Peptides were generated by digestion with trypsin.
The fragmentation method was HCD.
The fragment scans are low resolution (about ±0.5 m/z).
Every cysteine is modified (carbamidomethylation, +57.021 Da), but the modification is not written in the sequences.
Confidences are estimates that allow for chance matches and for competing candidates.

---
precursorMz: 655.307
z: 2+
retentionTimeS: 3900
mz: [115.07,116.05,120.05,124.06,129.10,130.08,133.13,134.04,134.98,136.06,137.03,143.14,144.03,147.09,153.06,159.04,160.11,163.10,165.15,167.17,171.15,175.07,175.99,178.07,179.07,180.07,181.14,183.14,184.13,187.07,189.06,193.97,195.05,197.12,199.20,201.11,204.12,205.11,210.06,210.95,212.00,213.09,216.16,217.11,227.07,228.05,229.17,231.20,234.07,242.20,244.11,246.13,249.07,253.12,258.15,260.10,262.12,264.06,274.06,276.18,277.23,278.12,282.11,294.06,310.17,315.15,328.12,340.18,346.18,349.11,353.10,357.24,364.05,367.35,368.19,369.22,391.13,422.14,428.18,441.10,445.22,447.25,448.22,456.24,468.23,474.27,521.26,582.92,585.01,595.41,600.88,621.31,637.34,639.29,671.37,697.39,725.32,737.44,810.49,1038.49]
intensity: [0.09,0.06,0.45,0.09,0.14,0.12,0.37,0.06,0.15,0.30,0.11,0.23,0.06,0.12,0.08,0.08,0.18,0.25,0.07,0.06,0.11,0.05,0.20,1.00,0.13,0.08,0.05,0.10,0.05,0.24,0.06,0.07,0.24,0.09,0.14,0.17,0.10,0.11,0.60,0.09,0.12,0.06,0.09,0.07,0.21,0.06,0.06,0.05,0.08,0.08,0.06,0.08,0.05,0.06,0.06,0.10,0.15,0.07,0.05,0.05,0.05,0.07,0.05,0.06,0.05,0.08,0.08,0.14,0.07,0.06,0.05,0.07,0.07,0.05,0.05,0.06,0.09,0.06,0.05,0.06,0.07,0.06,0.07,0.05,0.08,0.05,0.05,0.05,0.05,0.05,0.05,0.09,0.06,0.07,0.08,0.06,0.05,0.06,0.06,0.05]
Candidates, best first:
  FGGEFTPELQAN (85%)
Bond coverage: 7 of 11 | Peptide ends: one end was not made by the enzyme | Residues whose order the peaks leave open: F1-G2, F5-T6, P7-E8, L9-Q10
Interpreted peaks:
115.07	y1-H2O
133.13	y1
187.07	b2-H2O or y2-NH3
204.12	y2
205.11	b2
234.07	a3
244.11	b3-H2O
262.12	b3
315.15	y3-NH3
391.13	b4
428.18	y4-NH3
445.22	y4
621.31	b6-H2O
639.29	b6
671.37	y6